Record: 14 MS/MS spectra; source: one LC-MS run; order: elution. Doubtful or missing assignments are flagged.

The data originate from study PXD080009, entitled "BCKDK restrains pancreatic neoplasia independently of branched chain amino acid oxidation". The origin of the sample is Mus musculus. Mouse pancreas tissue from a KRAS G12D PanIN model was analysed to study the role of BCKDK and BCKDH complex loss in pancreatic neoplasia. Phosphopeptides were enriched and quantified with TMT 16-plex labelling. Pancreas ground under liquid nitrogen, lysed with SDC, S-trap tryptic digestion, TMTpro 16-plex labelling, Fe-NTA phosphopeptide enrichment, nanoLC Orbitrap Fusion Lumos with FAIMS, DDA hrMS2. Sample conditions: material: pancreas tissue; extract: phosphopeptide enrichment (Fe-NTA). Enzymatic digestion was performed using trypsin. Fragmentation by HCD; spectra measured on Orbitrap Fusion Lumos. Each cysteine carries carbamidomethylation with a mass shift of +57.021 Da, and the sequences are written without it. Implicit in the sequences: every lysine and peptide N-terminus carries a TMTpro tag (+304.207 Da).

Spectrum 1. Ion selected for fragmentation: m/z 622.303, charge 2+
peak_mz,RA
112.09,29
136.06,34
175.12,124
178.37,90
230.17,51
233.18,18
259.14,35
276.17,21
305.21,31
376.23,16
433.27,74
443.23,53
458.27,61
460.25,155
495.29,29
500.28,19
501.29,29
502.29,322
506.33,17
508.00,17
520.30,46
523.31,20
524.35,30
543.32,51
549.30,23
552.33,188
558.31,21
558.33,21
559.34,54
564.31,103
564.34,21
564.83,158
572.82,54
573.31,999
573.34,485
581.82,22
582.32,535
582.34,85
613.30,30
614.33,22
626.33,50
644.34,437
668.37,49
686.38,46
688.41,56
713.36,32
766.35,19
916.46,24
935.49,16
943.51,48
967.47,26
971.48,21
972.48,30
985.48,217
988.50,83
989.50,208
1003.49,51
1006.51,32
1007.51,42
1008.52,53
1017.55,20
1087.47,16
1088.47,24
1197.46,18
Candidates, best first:
1) QS[Phospho]PSPSTR - very likely
2) QSPS[Phospho]PSTR - long shot
The fragments leave the site open.
Calculated monoisotopic mass: 1242.5930 Da
Intensity explained: 42%
Protein match: Serine/arginine repetitive matrix protein 1 (Srrm1, Q52KI8)
Fragment annotation (top candidate): 573.31 [p-H3PO4²⁺]; 644.34 [y6]; 502.29 [b2-H3PO4]; 460.25 [y4]; 175.12 [y1]; 433.27 [b1]; 443.23 [y4-NH3]; 626.33 [y6-H2O]; 686.38 [b4-H3PO4]; 259.14 [y2-NH3]; 713.36 [y7-H3PO4]; 305.21 [whole tag]; 613.30 [p-H2O²⁺]; 112.09 [imm. R-NH3]; 276.17 [y2]; 766.35 [b4-H2O]

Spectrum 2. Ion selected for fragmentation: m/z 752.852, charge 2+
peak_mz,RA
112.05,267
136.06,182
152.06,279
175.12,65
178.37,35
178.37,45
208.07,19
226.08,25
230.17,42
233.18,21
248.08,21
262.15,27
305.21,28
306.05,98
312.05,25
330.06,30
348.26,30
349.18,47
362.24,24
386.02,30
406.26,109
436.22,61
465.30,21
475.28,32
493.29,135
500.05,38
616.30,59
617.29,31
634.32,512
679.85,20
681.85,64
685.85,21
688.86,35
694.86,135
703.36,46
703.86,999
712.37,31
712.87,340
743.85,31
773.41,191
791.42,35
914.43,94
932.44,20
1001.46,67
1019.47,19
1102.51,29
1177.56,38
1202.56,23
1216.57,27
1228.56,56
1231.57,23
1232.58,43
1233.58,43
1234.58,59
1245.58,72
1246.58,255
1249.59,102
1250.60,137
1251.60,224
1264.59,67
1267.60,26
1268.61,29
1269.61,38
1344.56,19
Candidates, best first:
1) TSPNS[Phospho]PTSSSR - near certain
Calculated monoisotopic mass: 1503.6891 Da
Intensity explained: 43%
Protein match: Nuclear factor 1 C-type (Nfic, P70255)
Fragment annotation: 703.86 [p-H3PO4²⁺]; 634.32 [y6]; 773.41 [b5-H3PO4]; 493.29 [b2]; 406.26 [b1]; 914.43 [y9-H3PO4]; 1001.46 [y10-H3PO4]; 175.12 [y1]; 436.22 [y4]; 616.30 [y6-H2O]; 349.18 [y3]; 475.28 [b2-H2O]; 743.85 [p-H2O²⁺]; 617.29 [y6-NH3]; 305.21 [whole tag]; 262.15 [y2]; 465.30 [a2]

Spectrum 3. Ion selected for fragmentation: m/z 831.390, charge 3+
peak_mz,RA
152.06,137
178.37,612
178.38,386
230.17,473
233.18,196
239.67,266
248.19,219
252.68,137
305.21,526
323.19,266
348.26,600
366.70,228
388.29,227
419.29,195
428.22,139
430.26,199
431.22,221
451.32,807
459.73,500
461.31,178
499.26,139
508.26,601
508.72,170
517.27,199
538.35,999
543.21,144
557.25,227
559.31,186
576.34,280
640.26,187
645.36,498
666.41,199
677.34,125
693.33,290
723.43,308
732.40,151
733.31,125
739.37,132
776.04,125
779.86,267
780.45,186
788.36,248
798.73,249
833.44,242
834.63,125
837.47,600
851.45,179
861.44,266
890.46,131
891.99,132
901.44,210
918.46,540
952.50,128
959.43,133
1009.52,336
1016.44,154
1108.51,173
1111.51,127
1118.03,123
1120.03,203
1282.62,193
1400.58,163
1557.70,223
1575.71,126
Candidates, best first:
1) RDS[Phospho]SEGPPGSEGDGGGQSK - very likely
Calculated monoisotopic mass: 2491.1473 Da
Intensity explained: 57%
Protein match: SNF-related serine/threonine-protein kinase (Snrk, Q8VDU5)
Fragment annotation: 538.35 [y2]; 451.32 [y1]; 508.26 [b7-H3PO4²⁺]; 837.47 [y6]; 918.46 [b6-H3PO4]; 305.21 [whole tag]; 459.73 [b6-H3PO4²⁺]; 645.36 [b3-H3PO4]; 1009.52 [y8]; 723.43 [y4]; 693.33 [b11-H3PO4²⁺]; 576.34 [b2]; 323.19 [b3-H3PO4²⁺]; 861.44 [b5-H3PO4]; 798.73 [p-H3PO4³⁺]; 366.70 [b4-H3PO4²⁺]; 557.25 [b7²⁺]; 1557.70 [b13-H3PO4]; 431.22 [b5-H3PO4²⁺]; 666.41 [y3]; 1282.62 [y11]; 559.31 [b2-NH3]; 780.45 [y5]; 461.31 [b1]; 508.72 [b6²⁺]; 1016.44 [b6]; 732.40 [b4-H3PO4]; 543.21 [int. PGSEGD]; 952.50 [y7]; 733.31 [b11-H2O²⁺]

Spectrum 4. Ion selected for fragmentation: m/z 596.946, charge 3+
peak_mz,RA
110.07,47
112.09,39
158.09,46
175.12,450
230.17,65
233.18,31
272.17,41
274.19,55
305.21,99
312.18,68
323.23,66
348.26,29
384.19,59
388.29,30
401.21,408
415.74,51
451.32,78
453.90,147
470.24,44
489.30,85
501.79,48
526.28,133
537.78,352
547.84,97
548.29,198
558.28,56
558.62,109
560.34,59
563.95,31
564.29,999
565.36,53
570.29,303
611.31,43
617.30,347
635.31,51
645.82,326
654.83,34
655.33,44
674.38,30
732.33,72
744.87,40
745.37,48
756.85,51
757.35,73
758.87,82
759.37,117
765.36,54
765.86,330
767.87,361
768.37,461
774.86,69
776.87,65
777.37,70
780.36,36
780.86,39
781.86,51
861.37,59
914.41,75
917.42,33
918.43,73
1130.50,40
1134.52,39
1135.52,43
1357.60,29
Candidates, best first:
1) PSANREDFS[Phospho]PER - near certain
Calculated monoisotopic mass: 1787.8164 Da
Intensity explained: 49%
Protein match: E3 ubiquitin-protein ligase RBBP6 (Rbbp6, P97868)
Fragment annotation: 564.29 [p-H3PO4³⁺]; 175.12 [y1]; 401.21 [y3]; 537.78 [b7²⁺]; 617.30 [y5-H3PO4]; 645.82 [b9-H3PO4²⁺]; 759.37 [b11-H3PO4²⁺ isotope]; 305.21 [whole tag]; 489.30 [b2]; 758.87 [b11-H3PO4²⁺]; 732.33 [y6-H3PO4]; 861.37 [y7-H3PO4]; 560.34 [b3]; 384.19 [y3-NH3]; 415.74 [b5²⁺]; 158.09 [y1-NH3]; 470.24 [y4-H3PO4]; 611.31 [b8²⁺]; 112.09 [imm. R-NH3]; 674.38 [b4]

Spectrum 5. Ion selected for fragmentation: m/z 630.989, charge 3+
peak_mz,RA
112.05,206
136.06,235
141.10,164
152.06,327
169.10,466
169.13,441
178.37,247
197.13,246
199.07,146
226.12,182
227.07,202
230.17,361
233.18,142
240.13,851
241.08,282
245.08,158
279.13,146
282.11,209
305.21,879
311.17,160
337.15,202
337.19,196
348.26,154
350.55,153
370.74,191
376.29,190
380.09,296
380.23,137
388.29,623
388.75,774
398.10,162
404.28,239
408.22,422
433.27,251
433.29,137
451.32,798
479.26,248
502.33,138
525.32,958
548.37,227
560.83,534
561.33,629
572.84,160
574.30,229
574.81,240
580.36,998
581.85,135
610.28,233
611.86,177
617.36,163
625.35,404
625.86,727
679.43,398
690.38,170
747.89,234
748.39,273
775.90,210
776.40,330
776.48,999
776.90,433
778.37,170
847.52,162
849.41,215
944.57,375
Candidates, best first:
1) VS[Phospho]DCTPAVEKP - toss-up
2) VSDCT[Phospho]PAVEKP - toss-up
The fragments leave the site open.
Protein match: Golgi reassembly-stacking protein 2 (Gorasp2, Q99JX3)
Fragment annotation (top candidate): 776.48 [y4]; 305.21 [whole tag]; 388.75 [y4²⁺]; 944.57 [y6]; 404.28 [b1]; 548.37 [y2]; 849.41 [b5-H3PO4]; 376.29 [a1]; 847.52 [y5]; 380.23 [y4-NH3²⁺]

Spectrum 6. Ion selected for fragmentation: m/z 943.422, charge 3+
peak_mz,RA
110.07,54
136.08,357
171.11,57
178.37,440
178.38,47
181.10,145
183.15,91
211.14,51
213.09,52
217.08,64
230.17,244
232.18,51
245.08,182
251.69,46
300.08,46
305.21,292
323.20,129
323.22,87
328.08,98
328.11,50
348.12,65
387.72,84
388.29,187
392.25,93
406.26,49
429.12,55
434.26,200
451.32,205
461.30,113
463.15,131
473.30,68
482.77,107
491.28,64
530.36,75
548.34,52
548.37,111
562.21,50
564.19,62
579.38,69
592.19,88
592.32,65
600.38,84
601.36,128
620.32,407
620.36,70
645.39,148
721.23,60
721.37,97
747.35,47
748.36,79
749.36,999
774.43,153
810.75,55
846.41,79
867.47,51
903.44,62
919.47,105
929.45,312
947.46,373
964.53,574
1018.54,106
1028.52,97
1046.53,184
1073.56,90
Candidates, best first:
1) EGEEPTVYS[Phospho]DDEEPKDETA - likely
2) EGEEPTVY[Phospho]SDDEEPKDETA - long shot
The fragments leave the site open.
Protein match: Membrane-associated progesterone receptor component 1 (Pgrmc1, O55022)
Fragment annotation (top candidate): 749.36 [b4]; 964.53 [y6]; 620.32 [b3]; 947.46 [b6]; 136.08 [imm. Y]; 929.45 [b6-H2O]; 305.21 [whole tag]; 434.26 [b1]; 1046.53 [b7]; 245.08 [int. DE]; 774.43 [int. EPKD]; 645.39 [int. PKD]; 482.77 [y6²⁺]; 1018.54 [a7]; 919.47 [a6]; 721.37 [a4]; 1028.52 [b7-H2O]; 846.41 [b5]; 530.36 [int. PK]; 592.32 [a3]; 217.08 [int. DE-CO]; 491.28 [b2]; 548.34 [int. KD]; 867.47 [y5]; 406.26 [a1]

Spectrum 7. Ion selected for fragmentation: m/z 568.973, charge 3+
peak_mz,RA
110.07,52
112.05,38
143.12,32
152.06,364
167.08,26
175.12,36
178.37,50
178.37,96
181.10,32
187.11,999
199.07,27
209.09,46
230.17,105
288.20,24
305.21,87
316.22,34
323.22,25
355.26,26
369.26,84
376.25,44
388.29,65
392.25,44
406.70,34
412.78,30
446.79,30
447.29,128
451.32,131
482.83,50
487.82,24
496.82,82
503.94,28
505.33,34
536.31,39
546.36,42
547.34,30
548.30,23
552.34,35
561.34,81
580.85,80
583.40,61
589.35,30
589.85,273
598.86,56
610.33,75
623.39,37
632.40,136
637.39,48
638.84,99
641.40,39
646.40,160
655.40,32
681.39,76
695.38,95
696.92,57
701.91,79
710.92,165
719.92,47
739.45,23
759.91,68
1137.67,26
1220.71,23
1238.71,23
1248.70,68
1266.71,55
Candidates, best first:
1) KSS[Phospho]VEGLEPA - very likely
2) KS[Phospho]SVEGLEPA - long shot
The fragments leave the site open.
Calculated monoisotopic mass: 1703.8992 Da
Intensity explained: 48%
Protein match: Signal recognition particle 14 kDa protein (Srp14, P16254)
Fragment annotation (top candidate): 187.11 [y2]; 589.85 [b6-H3PO4²⁺]; 710.92 [b8-H3PO4²⁺]; 646.40 [b7-H3PO4²⁺]; 447.29 [b3-H3PO4²⁺]; 638.84 [b6²⁺]; 695.38 [b7²⁺]; 305.21 [whole tag]; 369.26 [b1²⁺]; 496.82 [b4-H3PO4²⁺]; 561.34 [b5-H3PO4²⁺]; 610.33 [b5²⁺]; 759.91 [b8²⁺]; 412.78 [b2²⁺]

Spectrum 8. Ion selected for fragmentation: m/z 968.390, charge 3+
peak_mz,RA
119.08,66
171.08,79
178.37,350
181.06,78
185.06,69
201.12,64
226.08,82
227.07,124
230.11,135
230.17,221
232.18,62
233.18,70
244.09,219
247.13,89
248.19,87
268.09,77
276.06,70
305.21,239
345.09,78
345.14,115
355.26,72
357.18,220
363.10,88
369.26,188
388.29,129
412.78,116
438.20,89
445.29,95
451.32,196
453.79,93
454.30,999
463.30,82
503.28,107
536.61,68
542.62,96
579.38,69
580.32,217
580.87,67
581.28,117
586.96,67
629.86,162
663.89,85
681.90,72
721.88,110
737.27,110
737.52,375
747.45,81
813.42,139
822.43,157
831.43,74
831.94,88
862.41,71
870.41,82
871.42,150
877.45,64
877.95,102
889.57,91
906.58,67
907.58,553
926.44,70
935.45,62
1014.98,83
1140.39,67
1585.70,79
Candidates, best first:
1) KST[Phospho]PGVSDDS[Phospho]DQCDS[Phospho]TQDI - long shot
2) KST[Phospho]PGVS[Phospho]DDSDQCDS[Phospho]TQDI - long shot
3) KST[Phospho]PGVS[Phospho]DDS[Phospho]DQCDSTQDI - long shot
4) KST[Phospho]PGVSDDS[Phospho]DQCDST[Phospho]QDI - long shot
The fragments leave the site open.
Fragment annotation (top candidate): 454.30 [b3-H3PO4²⁺]; 907.58 [b3-H3PO4]; 737.52 [b1]; 305.21 [whole tag]; 357.18 [y3-H2O]; 580.32 [b5²⁺]; 369.26 [b1²⁺]; 629.86 [b6²⁺]; 412.78 [b2²⁺]; 345.14 [int. TQD]; 721.88 [b8-H2O²⁺]; 503.28 [b3²⁺]; 247.13 [y2]; 681.90 [b8-H3PO4²⁺]; 580.87 [b6-H3PO4²⁺]

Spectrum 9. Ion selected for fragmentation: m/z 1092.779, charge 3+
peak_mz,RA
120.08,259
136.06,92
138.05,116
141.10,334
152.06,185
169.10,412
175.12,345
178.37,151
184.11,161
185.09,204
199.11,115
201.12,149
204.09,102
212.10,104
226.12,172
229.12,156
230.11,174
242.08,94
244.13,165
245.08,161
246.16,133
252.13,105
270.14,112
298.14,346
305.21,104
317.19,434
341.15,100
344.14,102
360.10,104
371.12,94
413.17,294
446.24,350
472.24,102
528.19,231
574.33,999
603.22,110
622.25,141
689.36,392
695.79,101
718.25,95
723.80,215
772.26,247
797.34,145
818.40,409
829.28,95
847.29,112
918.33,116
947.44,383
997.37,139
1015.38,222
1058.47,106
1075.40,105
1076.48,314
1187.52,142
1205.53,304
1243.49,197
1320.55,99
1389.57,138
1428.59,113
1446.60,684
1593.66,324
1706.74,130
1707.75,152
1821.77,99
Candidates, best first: none found

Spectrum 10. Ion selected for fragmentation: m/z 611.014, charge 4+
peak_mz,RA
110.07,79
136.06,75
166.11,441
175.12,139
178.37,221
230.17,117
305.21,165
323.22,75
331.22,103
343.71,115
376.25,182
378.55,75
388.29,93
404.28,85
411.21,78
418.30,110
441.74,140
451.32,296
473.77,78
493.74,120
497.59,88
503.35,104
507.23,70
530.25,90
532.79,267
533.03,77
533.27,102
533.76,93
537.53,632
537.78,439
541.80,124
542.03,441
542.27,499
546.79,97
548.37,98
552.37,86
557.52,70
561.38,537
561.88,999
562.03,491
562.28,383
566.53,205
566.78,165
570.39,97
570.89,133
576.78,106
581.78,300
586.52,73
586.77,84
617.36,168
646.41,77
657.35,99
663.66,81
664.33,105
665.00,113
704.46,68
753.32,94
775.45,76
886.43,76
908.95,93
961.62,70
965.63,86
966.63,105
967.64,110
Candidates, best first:
1) APS[Phospho]DRS[Phospho]LS[Phospho]PPWEQDRR - likely
Fragment annotation: 542.27 [y8²⁺]; 166.11 [y2²⁺]; 376.25 [b1]; 305.21 [whole tag]; 175.12 [y1]; 493.74 [y7²⁺]; 576.78 [y9-H3PO4²⁺]; 331.22 [y2]; 533.27 [y8-H2O²⁺]; 657.35 [b4-H3PO4]; 533.76 [y8-NH3²⁺]; 586.77 [p-H3PO4⁴⁺ isotope]; 586.52 [p-H3PO4⁴⁺]

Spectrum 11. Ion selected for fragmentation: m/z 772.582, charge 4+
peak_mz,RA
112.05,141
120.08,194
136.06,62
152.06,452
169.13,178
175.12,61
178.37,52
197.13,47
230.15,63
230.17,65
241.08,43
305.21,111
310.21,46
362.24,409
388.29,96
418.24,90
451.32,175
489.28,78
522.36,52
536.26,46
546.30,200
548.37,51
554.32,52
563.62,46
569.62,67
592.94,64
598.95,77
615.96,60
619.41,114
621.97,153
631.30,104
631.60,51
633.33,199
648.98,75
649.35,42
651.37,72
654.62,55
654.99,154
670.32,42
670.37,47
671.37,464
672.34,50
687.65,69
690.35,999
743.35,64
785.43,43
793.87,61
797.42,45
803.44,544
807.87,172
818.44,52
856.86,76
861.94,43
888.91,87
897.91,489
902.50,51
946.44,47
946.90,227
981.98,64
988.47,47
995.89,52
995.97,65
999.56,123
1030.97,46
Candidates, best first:
1) GPPDFS[Phospho]S[Phospho]DEEREPT[Phospho]PVLGSGASVGR - very likely
Calculated monoisotopic mass: 3086.2997 Da
Intensity explained: 50%
Protein match: Lamina-associated polypeptide 2, isoforms alpha/zeta (Tmpo, Q61033)
Fragment annotation: 690.35 [y8]; 803.44 [y9]; 671.37 [b4]; 362.24 [b1]; 546.30 [y6]; 633.33 [y7]; 120.08 [imm. F]; 169.13 [int. PV-CO]; 999.56 [y11]; 305.21 [whole tag]; 418.24 [y4]; 489.28 [y5]; 856.86 [b12-H3PO4²⁺]; 175.12 [y1]; 818.44 [b5]; 995.89 [b14-H3PO4²⁺]; 902.50 [y10]; 672.34 [y8-H2O]; 197.13 [int. PV]; 797.42 [y16-H3PO4²⁺]; 861.94 [y17-H3PO4²⁺]; 785.43 [y9-H2O]

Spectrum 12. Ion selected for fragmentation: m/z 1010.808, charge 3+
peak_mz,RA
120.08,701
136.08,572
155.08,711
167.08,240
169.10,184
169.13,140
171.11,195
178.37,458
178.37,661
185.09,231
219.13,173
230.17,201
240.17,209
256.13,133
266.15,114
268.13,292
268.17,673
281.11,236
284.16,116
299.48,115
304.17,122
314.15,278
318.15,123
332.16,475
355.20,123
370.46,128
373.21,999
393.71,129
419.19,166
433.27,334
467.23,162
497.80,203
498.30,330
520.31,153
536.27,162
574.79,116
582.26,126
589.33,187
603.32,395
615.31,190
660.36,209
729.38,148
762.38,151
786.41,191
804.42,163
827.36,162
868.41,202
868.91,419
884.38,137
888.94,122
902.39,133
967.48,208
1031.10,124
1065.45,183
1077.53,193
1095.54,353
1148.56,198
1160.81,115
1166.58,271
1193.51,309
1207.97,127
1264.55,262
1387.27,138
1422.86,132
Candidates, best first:
1) QSS[Phospho]ASGYQAPSTPSFPVSPAYYPGLS - likely
Fragment annotation: 373.21 [y4]; 120.08 [imm. F]; 268.17 [int. PGL]; 136.08 [imm. Y]; 332.16 [int. PSF]; 1095.54 [b8-H3PO4]; 433.27 [b1]; 1193.51 [b8]; 314.15 [int. PSF-H2O]; 1166.58 [b9-H3PO4]; 1264.55 [b9]; 660.36 [b4-H3PO4]; 967.48 [b7-H3PO4]; 615.31 [int. PSFPVS]; 589.33 [b3-H3PO4]; 1065.45 [b7]; 219.13 [y2]; 419.19 [int. SPAY]; 804.42 [b6-H3PO4]; 536.27 [y5]; 827.36 [b5-H2O]; 520.31 [b2]; 884.38 [b6-H2O]; 256.13 [int. APS]; 902.39 [b6]; 355.20 [y4-H2O]; 318.15 [int. YPG]; 284.16 [int. PVS]; 266.15 [int. PVS-H2O]

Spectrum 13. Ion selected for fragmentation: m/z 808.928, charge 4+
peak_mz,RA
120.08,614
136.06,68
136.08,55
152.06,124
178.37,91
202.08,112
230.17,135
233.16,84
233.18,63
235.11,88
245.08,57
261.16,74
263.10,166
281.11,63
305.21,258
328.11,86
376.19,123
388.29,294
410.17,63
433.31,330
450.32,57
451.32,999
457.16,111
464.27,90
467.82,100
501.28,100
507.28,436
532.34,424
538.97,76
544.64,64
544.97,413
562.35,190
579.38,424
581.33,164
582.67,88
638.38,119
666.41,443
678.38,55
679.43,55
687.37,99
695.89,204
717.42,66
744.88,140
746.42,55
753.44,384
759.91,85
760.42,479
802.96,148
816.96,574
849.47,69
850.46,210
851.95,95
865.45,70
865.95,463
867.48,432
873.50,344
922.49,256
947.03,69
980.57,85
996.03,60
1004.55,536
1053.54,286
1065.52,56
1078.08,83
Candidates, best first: no peptide assigned

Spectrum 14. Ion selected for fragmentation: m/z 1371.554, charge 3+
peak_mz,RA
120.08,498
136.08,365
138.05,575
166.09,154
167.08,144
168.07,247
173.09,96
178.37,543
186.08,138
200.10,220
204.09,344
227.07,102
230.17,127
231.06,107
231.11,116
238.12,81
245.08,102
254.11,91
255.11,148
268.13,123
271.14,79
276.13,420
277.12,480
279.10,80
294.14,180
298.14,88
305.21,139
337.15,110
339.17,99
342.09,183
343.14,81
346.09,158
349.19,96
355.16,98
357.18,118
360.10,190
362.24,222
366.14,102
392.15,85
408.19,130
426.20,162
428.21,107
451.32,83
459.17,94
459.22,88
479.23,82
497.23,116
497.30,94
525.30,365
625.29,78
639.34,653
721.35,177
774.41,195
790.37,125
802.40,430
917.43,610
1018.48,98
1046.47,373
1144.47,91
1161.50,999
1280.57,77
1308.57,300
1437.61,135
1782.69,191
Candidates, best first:
1) GYNYDEDFEDDDLYGQS[Phospho]VEDDYCISPSTAAQF - toss-up
2) GYNYDEDFEDDDLYGQSVEDDYCIS[Phospho]PSTAAQF - long shot
The fragments leave the site open.
Protein match: HBS1-like protein (Hbs1l, Q69ZS7)
Fragment annotation (top candidate): 1161.50 [b7]; 639.34 [b3]; 917.43 [b5]; 120.08 [imm. F]; 277.12 [y2-NH3]; 802.40 [b4]; 276.13 [y2-H2O]; 1046.47 [b6]; 525.30 [b2]; 136.08 [imm. Y]; 1308.57 [b8]; 362.24 [b1]; 200.10 [int. AQ]; 774.41 [a4]; 1782.69 [b12]; 360.10 [int. DED]; 342.09 [int. DED-H2O]; 294.14 [y2]; 721.35 [y7]; 346.09 [int. DDD]; 166.09 [y1]; 305.21 [whole tag]; 1437.61 [b9]; 790.37 [y8-H2O]; 357.18 [int. PSTA]; 231.06 [int. DD]; 428.21 [int. PSTAA]; 227.07 [int. DE-H2O]; 245.08 [int. DE]; 1018.48 [a6]; 173.09 [int. TA]; 459.17 [int. DDDL]; 497.30 [a2]; 1144.47 [b7-NH3]; 392.15 [int. EDF]; 279.10 [int. YD]; 271.14 [int. AAQ]; 1280.57 [a8]